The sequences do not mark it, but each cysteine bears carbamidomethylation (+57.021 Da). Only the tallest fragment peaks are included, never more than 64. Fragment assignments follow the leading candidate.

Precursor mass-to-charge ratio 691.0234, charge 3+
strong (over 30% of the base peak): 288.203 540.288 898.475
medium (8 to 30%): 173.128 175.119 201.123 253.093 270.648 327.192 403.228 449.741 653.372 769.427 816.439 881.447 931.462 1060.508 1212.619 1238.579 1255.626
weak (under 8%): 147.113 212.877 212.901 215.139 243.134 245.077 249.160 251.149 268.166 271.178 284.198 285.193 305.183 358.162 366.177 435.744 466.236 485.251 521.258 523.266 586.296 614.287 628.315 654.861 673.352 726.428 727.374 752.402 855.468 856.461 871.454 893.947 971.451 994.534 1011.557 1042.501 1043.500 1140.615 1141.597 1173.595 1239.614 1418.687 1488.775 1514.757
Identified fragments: y1+ (175.12), y2+ (288.20), y3+ (403.23), y4+ (540.29), y4++ (270.65), y5+ (653.37), y5++ (327.19), y6+ (816.44), y7+ (931.46), y7++ (466.24), y8+ (1060.51), y9+ (1173.60), y14++ (893.95), b2+ (285.19), b6+ (769.43), b7+ (898.48), b7++ (449.74), b8+ (1011.56), b9+ (1140.62), b10+ (1255.63), b10++ (628.32), b11+ (1418.69), y2-NH3+ (271.18), y4-NH3+ (523.27), y8-H2O+ (1042.50), b2-NH3+ (268.17), b6-NH3+ (752.40), b7-NH3+ (881.45), b8-NH3+ (994.53), b12-NH3+ (1514.76), internal-EL-CO (215.14), internal-EL (243.13), internal-DE (245.08), internal-LH (251.15), internal-HD (253.09), internal-DEL (358.16), internal-LHD (366.18), y8-H2O+ iso1 (1043.50)
Proposed sequence: LK[Carbamyl]VRNDELEDYLHDIR - likely; alternatively [Carbamyl]-LKVRNDELEDYLHDIR - long shot
Source protein: Myosin motor domain-containing protein (DPMN_026642, A0A9D4RDQ0); Location: 806-821; Species: Dreissena polymorpha; Measured neutral mass: 2070.048 Da

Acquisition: Origin (species): Dreissena polymorpha. The protease used was trypsin. Mass spectrometer: Q Exactive HF.